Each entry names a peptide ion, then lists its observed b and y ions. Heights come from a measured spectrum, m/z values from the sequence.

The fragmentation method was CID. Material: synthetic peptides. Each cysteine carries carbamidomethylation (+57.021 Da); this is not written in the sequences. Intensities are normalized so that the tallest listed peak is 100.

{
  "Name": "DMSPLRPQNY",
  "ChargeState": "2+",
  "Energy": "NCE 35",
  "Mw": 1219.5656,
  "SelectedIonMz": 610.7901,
  "mz": [182.0812, 247.0747, 296.1241, 334.1067, 339.1719, 399.2024, 424.1827, 431.1595, 444.2403, 463.2317, 487.7563, 520.2531, 521.2354, 544.2435, 553.2766, 677.3365, 700.3447, 790.4206, 797.3975, 887.4734, 925.4560, 974.5054, 1039.4989],
  "I": [2, 16, 7, 24, 1, 1, 1, 1, 55, 1, 56, 31, 100, 10, 3, 20, 90, 4, 1, 65, 14, 24, 5],
  "annotation": ["y1+", "b2+", "y2+", "b3+", "y5++", "b7++", "y3+", "b4+", "y7++", "b8++", "y8++", "b9++", "y4+", "b5+", "y9++", "y5+", "b6+", "y6+", "b7+", "y7+", "b8+", "y8+", "b9+"]
}

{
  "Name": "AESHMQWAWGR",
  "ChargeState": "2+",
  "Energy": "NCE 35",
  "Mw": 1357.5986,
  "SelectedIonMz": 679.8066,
  "mz": [201.0870, 232.1404, 288.1190, 338.1717, 342.6421, 402.2010, 418.2197, 425.1779, 471.2003, 489.2568, 536.2507, 556.2184, 564.2400, 579.7667, 644.2880, 675.3362, 684.2770, 803.3947, 870.3563, 934.4352, 941.3934, 1071.4941, 1127.4728, 1158.5261, 1184.4941, 1287.5687],
  "I": [1, 7, 1, 2, 1, 1, 18, 8, 2, 23, 36, 17, 3, 100, 25, 12, 1, 42, 13, 47, 12, 4, 9, 5, 3, 1],
  "annotation": ["b2+", "y2+", "b3+", "y5++", "b6++", "y6++", "y3+", "b4+", "b8++", "y4+", "y8++", "b5+", "b9++", "y9++", "y10++", "y5+", "b6+", "y6+", "b7+", "y7+", "b8+", "y8+", "b9+", "y9+", "b10+", "y10+"]
}

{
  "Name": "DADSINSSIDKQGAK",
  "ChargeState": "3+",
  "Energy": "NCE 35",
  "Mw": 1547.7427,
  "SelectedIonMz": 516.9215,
  "mz": [147.1128, 187.0713, 202.1186, 218.1499, 266.1661, 275.1714, 302.0983, 323.6796, 380.2216, 389.1303, 403.2299, 423.7376, 467.2536, 502.2144, 524.2751, 531.3250, 580.8171, 616.2573, 624.3331, 637.7966, 646.3519, 666.3073, 681.8466, 701.8259, 703.2893, 717.3652, 759.4359, 790.3214, 846.4680, 903.4054, 933.5000, 1018.4324, 1047.5430, 1146.5273, 1274.5859],
  "I": [1, 9, 1, 1, 1, 1, 3, 1, 2, 8, 1, 1, 2, 2, 8, 1, 11, 1, 25, 5, 1, 3, 100, 1, 1, 1, 1, 1, 3, 1, 1, 1, 1, 1, 1],
  "annotation": ["y1+", "b2+", "y4++", "y2+", "y5++", "y3+", "b3+", "y6++", "y7++", "b4+", "y4+", "y8++", "y9++", "b5+", "y10++", "y5+", "y11++", "b6+", "y12++", "b12++", "y6+", "b13++", "y13++", "b14++", "b7+", "y14++", "y7+", "b8+", "y8+", "b9+", "y9+", "b10+", "y10+", "b11+", "b12+"]
}

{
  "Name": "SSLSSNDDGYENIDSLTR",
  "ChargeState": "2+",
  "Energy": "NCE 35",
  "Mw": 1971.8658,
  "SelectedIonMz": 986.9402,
  "mz": [276.1666, 288.1554, 375.1874, 389.2507, 462.2195, 476.2827, 576.2624, 584.2856, 591.3097, 691.2893, 699.3126, 704.3937, 756.3340, 799.8501, 806.3163, 818.4366, 843.3661, 863.3377, 899.9081, 943.4241, 947.4792, 1026.4010, 1110.5426, 1155.4436, 1167.5641, 1269.4866, 1282.5909, 1382.5707, 1397.6179, 1497.5975, 1511.6609, 1584.6296, 1598.6929, 1685.7249, 1697.7136, 1798.7614, 1798.8090],
  "I": [2, 1, 6, 8, 2, 46, 6, 1, 100, 13, 2, 39, 3, 9, 20, 96, 48, 5, 47, 16, 99, 11, 28, 17, 76, 9, 50, 35, 38, 19, 26, 5, 25, 10, 7, 6, 6],
  "annotation": ["y2+", "b3+", "b4+", "y3+", "b5+", "y4+", "b6+", "y10++", "y5+", "b7+", "y12++", "y6+", "y13++", "y14++", "b8+", "y7+", "y15++", "b9+", "y16++", "y17++", "y8+", "b10+", "y9+", "b11+", "y10+", "b12+", "y11+", "b13+", "y12+", "b14+", "y13+", "b15+", "y14+", "y15+", "b16+", "b17+", "y16+"]
}

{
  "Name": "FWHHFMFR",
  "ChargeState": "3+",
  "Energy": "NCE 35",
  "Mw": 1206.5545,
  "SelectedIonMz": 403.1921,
  "mz": [161.5973, 175.1190, 227.1176, 236.1106, 300.6518, 304.6400, 322.1874, 334.1550, 369.1812, 378.1743, 437.7107, 443.6945, 453.2278, 471.2139, 517.2287, 530.7504, 600.2963, 608.2728, 737.3552, 755.3412, 874.4141, 886.3817],
  "I": [1, 11, 1, 1, 6, 4, 6, 13, 18, 5, 100, 3, 9, 4, 1, 24, 9, 4, 6, 1, 1, 1],
  "annotation": ["y2++", "y1+", "y3++", "b3++", "y4++", "b4++", "y2+", "b2+", "y5++", "b5++", "y6++", "b6++", "y3+", "b3+", "b7++", "y7++", "y4+", "b4+", "y5+", "b5+", "y6+", "b6+"]
}

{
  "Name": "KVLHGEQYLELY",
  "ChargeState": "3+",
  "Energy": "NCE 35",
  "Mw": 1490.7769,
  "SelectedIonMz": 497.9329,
  "mz": [171.1310, 182.0812, 228.1707, 268.1712, 295.1652, 332.6925, 341.2547, 396.7218, 424.2078, 478.2534, 478.3136, 534.7955, 537.2919, 576.2720, 599.3168, 655.8588, 664.3777, 682.3483, 700.3552, 792.4363, 828.4138, 955.4996, 957.4564, 1068.5836, 1151.5367, 1197.6262, 1264.6208],
  "I": [1, 20, 1, 1, 8, 1, 1, 1, 2, 3, 3, 6, 1, 1, 24, 100, 1, 2, 1, 1, 1, 1, 1, 1, 1, 1, 1],
  "annotation": ["b3++", "y1+", "b2+", "b5++", "y2+", "b6++", "b3+", "b7++", "y3+", "b8++", "b4+", "b9++", "y4+", "y9++", "b10++", "b11++", "b6+", "y11++", "y5+", "b7+", "y6+", "b8+", "y7+", "b9+", "y9+", "b10+", "y10+"]
}

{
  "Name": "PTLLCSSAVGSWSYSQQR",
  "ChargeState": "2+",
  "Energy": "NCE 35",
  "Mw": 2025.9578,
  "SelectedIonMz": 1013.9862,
  "mz": [303.1775, 312.1918, 425.2758, 431.2361, 518.2681, 549.7518, 585.3065, 599.2860, 634.8046, 672.3385, 681.3315, 721.8366, 759.3705, 768.3635, 801.8519, 830.4077, 858.3939, 914.9360, 929.4761, 954.4428, 965.4598, 986.4976, 1041.4749, 1073.5295, 1098.4963, 1197.5647, 1259.6089, 1268.6018, 1346.6409, 1355.6339, 1442.6659, 1509.7042, 1596.7363, 1602.6965, 1715.7806, 1724.7948, 1828.8646, 1852.8534, 1929.9124],
  "I": [1, 2, 5, 2, 14, 2, 5, 4, 3, 5, 14, 3, 7, 27, 4, 12, 4, 8, 29, 23, 12, 12, 16, 7, 100, 33, 7, 14, 4, 12, 16, 3, 4, 18, 5, 2, 1, 4, 1],
  "annotation": ["y2+", "b3+", "b4+", "y3+", "y4+", "y9++", "b5+", "y10++", "y11++", "b6+", "y5+", "y13++", "b7+", "y6+", "y14++", "b8+", "y15++", "y16++", "b9+", "y7+", "y17++", "b10+", "y8+", "b11+", "y9+", "y10+", "b12+", "y11+", "b13+", "y12+", "y13+", "b14+", "b15+", "y14+", "y15+", "b16+", "y16+", "b17+", "y17+"]
}

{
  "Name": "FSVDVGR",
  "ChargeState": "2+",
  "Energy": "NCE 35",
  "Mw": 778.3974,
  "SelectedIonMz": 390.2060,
  "mz": [175.1190, 232.1404, 235.1077, 273.1557, 331.2088, 334.1761, 446.2358, 449.2031, 545.3042, 548.2715, 605.2930, 632.3362],
  "I": [1, 8, 48, 6, 12, 3, 42, 7, 100, 3, 1, 21],
  "annotation": ["y1+", "y2+", "b2+", "y5++", "y3+", "b3+", "y4+", "b4+", "y5+", "b5+", "b6+", "y6+"]
}

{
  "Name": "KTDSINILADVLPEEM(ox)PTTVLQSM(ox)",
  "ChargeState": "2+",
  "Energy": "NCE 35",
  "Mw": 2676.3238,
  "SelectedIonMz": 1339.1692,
  "mz": [381.1439, 432.2089, 494.2279, 545.2930, 593.2963, 642.3639, 659.3359, 694.3440, 755.4116, 772.4199, 795.3917, 885.5040, 892.4445, 893.4506, 956.5411, 992.5008, 1039.4799, 1043.0247, 1071.5681, 1092.5588, 1149.1008, 1168.5225, 1170.6365, 1213.1301, 1256.6462, 1283.7206, 1297.5651, 1380.7733, 1394.6178, 1507.7019, 1509.8159, 1606.7703, 1638.8585, 1721.7972, 1785.8939, 1792.8344, 1882.9467, 1905.9183, 1983.9944],
  "I": [1, 1, 3, 1, 1, 1, 1, 1, 1, 5, 1, 6, 9, 4, 8, 1, 4, 1, 7, 1, 1, 2, 29, 2, 4, 100, 1, 1, 78, 23, 8, 2, 5, 4, 7, 3, 1, 2, 1],
  "annotation": ["y3+", "b4+", "y4+", "b5+", "y5+", "b12++", "b6+", "y6+", "b14++", "b7+", "y7+", "b8+", "y8+", "b16++", "b9+", "b18++", "y9+", "b19++", "b10+", "b20++", "b21++", "y10+", "b11+", "b22++", "b23++", "b12+", "y11+", "b13+", "y12+", "y13+", "b14+", "y14+", "b15+", "y15+", "b16+", "y16+", "b17+", "y17+", "b18+"]
}